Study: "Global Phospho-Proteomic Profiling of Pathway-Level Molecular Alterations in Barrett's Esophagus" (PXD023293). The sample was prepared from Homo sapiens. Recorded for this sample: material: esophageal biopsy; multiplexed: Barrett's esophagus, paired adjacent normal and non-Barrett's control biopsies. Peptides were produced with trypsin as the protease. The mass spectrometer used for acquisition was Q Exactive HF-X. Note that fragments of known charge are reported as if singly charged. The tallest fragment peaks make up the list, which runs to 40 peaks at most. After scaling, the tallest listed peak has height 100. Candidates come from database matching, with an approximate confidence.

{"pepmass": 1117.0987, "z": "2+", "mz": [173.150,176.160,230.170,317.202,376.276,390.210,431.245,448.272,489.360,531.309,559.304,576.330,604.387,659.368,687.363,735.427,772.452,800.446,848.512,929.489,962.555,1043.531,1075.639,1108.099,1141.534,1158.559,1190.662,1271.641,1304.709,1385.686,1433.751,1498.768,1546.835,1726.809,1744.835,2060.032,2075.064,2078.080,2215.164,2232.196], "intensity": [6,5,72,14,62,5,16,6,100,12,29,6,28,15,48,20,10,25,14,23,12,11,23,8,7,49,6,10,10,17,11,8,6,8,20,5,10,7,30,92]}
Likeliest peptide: [TMT6plex]-SNQQLENDLNLMDIK[TMT6plex]
Probability: 99%
Close rivals: nothing close
Modifications: a TMT 6/10/11-plex tag on the N-terminus and a TMT 6/10/11-plex tag on K15 | Chemical formula: C89[13C]8H163N23[15N]2O32S | Monoisotopic mass: 2232.1826 Da | Share of listed intensity explained: 79% | Bonds covered: 14 of 14 | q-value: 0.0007 | From protein: Ras GTPase-activating-like protein IQGAP1 (IQGAP1, P46940) | Location: 902-916 | Species: Homo sapiens | Precursor neutral mass: 2232.183 Da
What each peak is: y1+ +K[TMT6plex] = 376.28, y2+ +I = 489.36, y3+ +D = 604.39, y4+ +M = 735.43, y5+ +L = 848.51, y6+ +N = 962.56, y7+ +L = 1075.64, y8+ +D = 1190.66, y9+ +N = 1304.71, y10+ +E = 1433.75, y11+ +L = 1546.84, b1+ +[TMT6plex]-S = 317.20, b2+ +N = 431.25, b3+ +Q = 559.30, b4+ +Q = 687.36, b5+ +L = 800.45, b6+ +E = 929.49, b7+ +N = 1043.53, b8+ +D = 1158.56, b9+ +L = 1271.64, b10+ +N = 1385.69, b11+ +L = 1498.77, b13+ +MD = 1744.84, b8-NH3+ = 1141.53, a3+ = 531.31, a4+ = 659.37, a5+ = 772.45, parent-H2O++ = 1108.10, intact tag = 230.17